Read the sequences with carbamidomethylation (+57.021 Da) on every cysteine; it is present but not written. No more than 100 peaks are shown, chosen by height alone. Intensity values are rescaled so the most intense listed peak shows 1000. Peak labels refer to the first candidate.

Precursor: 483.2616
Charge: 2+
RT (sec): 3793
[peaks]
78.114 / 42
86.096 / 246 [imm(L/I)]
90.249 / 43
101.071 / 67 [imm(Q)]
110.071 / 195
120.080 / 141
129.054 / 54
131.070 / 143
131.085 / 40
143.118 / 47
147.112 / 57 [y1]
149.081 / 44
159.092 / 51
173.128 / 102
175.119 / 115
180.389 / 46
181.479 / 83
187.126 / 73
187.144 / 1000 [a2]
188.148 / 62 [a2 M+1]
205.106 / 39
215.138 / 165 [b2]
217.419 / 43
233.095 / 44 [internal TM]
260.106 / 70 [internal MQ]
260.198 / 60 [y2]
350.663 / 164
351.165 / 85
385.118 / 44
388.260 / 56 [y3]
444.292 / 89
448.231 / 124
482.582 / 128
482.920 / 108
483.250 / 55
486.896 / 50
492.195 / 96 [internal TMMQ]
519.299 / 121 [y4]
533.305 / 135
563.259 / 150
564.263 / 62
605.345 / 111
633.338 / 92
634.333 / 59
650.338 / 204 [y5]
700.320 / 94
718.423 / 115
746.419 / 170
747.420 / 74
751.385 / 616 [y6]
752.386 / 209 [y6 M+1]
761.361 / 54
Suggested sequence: TLTMMQLK [confident]
Chemical formula: C41H76N10O12S2
Monoisotopic mass: 964.5086 Da
Protein: Exportin-1 (XPO1, O14980)
Position in protein: 288-295
Precursor neutral mass: 964.509 Da
Cleavage: one end was not made by the enzyme
Order taken from the database: T1-L2

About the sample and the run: Organism: Homo sapiens. Conditions of this sample: strain: HEK293T; material: cells; genotype: overexpression of FLAG-tagged LARS; extract: anti-FLAG affinity purification, in-gel digest of LARS band. The protein sample was treated with trypsin for digestion. The mass spectrometer was Orbitrap Eclipse.